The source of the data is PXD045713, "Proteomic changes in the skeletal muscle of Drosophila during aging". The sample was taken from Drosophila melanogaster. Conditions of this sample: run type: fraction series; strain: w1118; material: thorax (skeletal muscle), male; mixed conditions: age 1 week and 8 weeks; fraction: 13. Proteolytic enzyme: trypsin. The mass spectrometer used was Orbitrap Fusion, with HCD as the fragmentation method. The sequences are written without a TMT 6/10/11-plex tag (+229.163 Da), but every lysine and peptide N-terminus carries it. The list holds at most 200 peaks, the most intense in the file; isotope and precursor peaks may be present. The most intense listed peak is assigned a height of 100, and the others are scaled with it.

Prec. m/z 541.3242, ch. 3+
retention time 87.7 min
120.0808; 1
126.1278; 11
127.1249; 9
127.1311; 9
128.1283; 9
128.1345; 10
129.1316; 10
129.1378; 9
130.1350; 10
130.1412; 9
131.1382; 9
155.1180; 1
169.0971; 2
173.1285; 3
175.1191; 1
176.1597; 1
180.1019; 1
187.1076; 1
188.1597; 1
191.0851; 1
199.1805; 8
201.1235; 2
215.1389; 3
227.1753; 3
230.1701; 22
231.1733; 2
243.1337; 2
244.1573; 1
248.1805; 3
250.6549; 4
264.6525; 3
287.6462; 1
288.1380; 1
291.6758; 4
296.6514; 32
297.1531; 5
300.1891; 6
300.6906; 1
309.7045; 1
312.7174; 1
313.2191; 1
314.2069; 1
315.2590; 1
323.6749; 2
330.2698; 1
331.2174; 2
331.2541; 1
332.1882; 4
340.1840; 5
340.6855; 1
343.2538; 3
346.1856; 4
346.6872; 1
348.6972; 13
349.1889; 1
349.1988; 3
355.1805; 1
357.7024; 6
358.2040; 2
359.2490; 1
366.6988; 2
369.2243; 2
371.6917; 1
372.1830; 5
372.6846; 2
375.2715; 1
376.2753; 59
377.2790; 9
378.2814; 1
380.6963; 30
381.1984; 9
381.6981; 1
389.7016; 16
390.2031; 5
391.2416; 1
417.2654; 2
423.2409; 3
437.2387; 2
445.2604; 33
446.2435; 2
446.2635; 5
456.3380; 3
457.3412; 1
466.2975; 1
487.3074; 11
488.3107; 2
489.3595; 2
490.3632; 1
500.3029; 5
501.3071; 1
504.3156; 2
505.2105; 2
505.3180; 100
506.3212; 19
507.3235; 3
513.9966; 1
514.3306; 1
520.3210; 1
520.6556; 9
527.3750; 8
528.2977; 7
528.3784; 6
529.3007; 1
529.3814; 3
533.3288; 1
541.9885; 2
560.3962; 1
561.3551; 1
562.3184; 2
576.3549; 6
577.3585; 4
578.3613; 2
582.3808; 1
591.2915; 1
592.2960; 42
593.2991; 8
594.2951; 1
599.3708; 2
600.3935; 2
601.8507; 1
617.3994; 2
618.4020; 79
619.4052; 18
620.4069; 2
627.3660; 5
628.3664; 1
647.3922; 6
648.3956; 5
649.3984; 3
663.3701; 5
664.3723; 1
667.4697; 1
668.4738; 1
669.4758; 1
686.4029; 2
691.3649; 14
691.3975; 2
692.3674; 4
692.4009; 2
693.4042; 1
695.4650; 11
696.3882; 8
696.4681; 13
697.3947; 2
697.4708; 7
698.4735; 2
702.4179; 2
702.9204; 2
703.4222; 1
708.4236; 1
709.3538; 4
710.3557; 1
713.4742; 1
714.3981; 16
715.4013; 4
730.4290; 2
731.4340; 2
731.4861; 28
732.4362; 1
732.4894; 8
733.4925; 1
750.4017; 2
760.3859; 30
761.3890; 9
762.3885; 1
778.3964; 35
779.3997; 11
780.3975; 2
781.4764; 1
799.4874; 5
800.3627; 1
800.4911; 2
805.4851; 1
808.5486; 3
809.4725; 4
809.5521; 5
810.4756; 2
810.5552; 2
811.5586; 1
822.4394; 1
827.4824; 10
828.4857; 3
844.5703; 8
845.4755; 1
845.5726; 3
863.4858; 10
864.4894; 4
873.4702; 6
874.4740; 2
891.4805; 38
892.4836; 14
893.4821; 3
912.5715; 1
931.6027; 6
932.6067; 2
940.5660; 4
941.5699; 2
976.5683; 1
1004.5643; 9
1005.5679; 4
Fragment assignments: y1 376.2753, y2 505.3180, y3 618.4020, y3²⁺ 309.7045, y4 731.4861, y5 844.5703, y6 931.6027, b1 331.2174, b2 445.2604, b3 592.2960, b4 691.3649, b5 778.3964, b6 891.4805, b7 1004.5643, y1-NH3 359.2490, y2-H2O 487.3074, y2-H2O²⁺ 244.1573, y3-H2O 600.3935, y4-H2O 713.4742, b3-CH4SO 528.2977, b4-CH4SO 627.3660, b5-CH4SO 714.3981, b5-H2O 760.3859, b6-CH4SO 827.4824, b6-H2O 873.4702, b7-CH4SO 940.5660, a2 417.2654, a4 663.3701, a5 750.4017, a6 863.4858, a7 976.5683, internal VS-H2O 169.0971, internal SL-CO 173.1285, internal VS 187.1076, internal LL-CO 199.1805, internal SL 201.1235, internal LE-CO 215.1389, internal LL 227.1753, internal LE 243.1337, internal VSL 300.1891, internal SLL 314.2069, intact tag 230.1701, reporter 126.1278, reporter 127.1249, reporter 127.1311, reporter 128.1283, reporter 128.1345, reporter 129.1316, reporter 129.1378, reporter 130.1350, reporter 130.1412, reporter 131.1382, intact tag M+1 231.1733, y1 M+1 377.2790, y1 M+2 378.2814, b2 M+1 446.2635, y2-H2O M+1 488.3107, y2 M+1 506.3212, y2 M+2 507.3235, b3-CH4SO M+1 529.3007, b3 M+1 593.2991, y3 M+1 619.4052, y3 M+2 620.4069, b4-CH4SO M+1 628.3664, a4 M+1 664.3723, b4 M+1 692.3674, b5-CH4SO M+1 715.4013, y4 M+1 732.4894, y4 M+2 733.4925, b5-H2O M+1 761.3890, b5-H2O M+2 762.3885, b5 M+1 779.3997, b5 M+2 780.3975, b6-CH4SO M+1 828.4857, y5 M+1 845.5726, a6 M+1 864.4894, b6-H2O M+1 874.4740, b6 M+1 892.4836, b6 M+2 893.4821, y6 M+1 932.6067, b7-CH4SO M+1 941.5699, b7 M+1 1005.5679
Sequences that fit:
#1 TNM[+15.9949]VSLLLEK [high, 99%]
Modifications: oxidation on M3 | Calculated mass: 1620.9526 Da | Mass error: -1.1 ppm | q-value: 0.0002 | Stretches of unproven order: none